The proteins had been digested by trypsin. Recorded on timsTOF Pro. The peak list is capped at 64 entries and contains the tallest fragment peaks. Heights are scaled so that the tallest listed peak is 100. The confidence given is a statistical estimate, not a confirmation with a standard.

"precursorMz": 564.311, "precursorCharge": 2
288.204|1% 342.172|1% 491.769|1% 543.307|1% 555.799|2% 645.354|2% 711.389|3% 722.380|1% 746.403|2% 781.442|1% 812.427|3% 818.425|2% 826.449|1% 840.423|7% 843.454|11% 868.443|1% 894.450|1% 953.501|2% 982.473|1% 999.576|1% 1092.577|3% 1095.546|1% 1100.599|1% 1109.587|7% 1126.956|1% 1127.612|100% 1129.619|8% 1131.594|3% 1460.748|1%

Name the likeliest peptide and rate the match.
QRPTVEELR [99%]

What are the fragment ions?
y2 = 288.204, y8-17^2 = 491.769, parent-17^2 = 555.799, y5 = 645.354, b6 = 711.389, y6 = 746.403, a7 = 812.427, b7 = 840.423, y7 = 843.454, b8 = 953.501, y8 = 999.576, parent = 1127.612

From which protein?
Phosphatase and actin regulator 1 (Phactr1, Q2M3X8), residues 506 to 514.

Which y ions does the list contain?
y2, y5, y6, y7 and y8.

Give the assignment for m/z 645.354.
The ion y5 accounts for m/z 645.354: the last 5 residues (VEELR), charge 1+.